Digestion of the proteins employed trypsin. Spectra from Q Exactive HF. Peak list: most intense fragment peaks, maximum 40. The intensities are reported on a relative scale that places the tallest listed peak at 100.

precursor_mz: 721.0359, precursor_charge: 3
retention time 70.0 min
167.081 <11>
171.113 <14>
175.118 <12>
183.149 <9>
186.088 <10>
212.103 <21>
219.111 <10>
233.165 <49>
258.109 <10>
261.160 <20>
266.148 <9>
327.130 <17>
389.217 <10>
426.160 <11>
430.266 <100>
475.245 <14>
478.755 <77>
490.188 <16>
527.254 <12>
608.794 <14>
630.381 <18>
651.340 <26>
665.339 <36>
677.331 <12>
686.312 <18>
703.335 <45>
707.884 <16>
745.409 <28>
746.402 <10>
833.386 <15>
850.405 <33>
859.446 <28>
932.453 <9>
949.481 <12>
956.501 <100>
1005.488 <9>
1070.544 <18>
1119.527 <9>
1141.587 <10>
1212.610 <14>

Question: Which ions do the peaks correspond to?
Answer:
y4 430.27
y9 956.50
y9^2 478.76
a2 233.17
b6 703.34
b7 850.41
y7 745.41
y8 859.45
internal NP 212.10
b2 261.16
b6-NH3 686.31
y6 630.38
y10 1070.54
internal PND 327.13
b7-NH3 833.39
y12 1212.61
internal VA 171.11
y10-NH3^2 527.25
b8 949.48
b3 389.22
y11 1141.59
internal QE 258.11
internal NA 186.09
internal AF 219.11
b8-NH3 932.45

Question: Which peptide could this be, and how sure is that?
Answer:
* FIQENAFVAANPNDSLPSVK, almost certain, 99%